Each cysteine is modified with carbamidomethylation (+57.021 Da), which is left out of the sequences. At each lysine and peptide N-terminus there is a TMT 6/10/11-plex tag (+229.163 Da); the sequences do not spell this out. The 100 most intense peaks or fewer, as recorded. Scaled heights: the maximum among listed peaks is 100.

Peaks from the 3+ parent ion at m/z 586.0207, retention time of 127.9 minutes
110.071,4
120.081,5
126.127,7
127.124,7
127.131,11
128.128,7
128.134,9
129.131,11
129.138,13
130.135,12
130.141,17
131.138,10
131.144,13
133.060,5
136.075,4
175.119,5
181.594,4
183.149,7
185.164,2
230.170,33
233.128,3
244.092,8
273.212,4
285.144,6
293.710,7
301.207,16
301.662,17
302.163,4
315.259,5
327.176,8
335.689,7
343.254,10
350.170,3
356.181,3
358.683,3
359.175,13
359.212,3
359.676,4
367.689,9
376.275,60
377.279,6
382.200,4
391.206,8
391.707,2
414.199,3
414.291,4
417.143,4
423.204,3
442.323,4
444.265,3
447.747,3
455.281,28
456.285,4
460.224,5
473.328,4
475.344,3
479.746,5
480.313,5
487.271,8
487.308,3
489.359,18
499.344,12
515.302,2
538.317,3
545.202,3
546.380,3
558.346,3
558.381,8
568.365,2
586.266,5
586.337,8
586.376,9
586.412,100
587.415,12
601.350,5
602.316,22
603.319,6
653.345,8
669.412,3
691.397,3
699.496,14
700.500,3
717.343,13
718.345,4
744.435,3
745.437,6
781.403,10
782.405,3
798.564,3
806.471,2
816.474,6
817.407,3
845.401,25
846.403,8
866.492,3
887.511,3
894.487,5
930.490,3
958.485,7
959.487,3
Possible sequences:
1. APGM[+15.9949]DQLVLPIK - confident
Modified residues: oxidation on M4
Calculated mass: 1755.0370 Da
Precursor mass error: +1.8 ppm
Explained intensity: 52%
Bonds covered: 10 of 11
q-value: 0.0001
Order taken from the database: P2-G3
Fragment ions: reporter ion = 126.127, reporter ion = 127.124, reporter ion = 127.131, reporter ion = 128.128, reporter ion = 128.134, reporter ion = 129.131, reporter ion = 129.138, reporter ion = 130.135, reporter ion = 130.141, reporter ion = 131.138, reporter ion = 131.144, cleaved tag = 230.170, a1 = 273.212, y3 2+ = 293.710, b1 = 301.207, y1 = 376.275, y1 isotope = 377.279, int. PGM[+15.9949]D = 417.143, b3 = 455.281, b3 isotope = 456.285, y2 = 489.359, b4-CH4SO = 538.317, int. PGM[+15.9949]DQ = 545.202, b4 = 602.316, b4 isotope = 603.319, b5-CH4SO = 653.345, y4 = 699.496, y4 isotope = 700.500, b5 = 717.343, b5 isotope = 718.345, b6-CH4SO = 781.403, b6-CH4SO isotope = 782.405, y5 = 798.564, a6 = 817.407, b6 = 845.401, b6 isotope = 846.403, b7-CH4SO = 894.487, a7 = 930.490, b7 = 958.485, b7 isotope = 959.487

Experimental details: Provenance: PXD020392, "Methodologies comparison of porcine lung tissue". The biological material was derived from Sus scrofa domesticus. Sample conditions: material: lung tissue; tmt mix: control and hydrogen sulfide inhalation lung samples; fraction: fraction 4. Digestion protease: trypsin. Fragmentation by HCD; spectra measured on Orbitrap Fusion Lumos.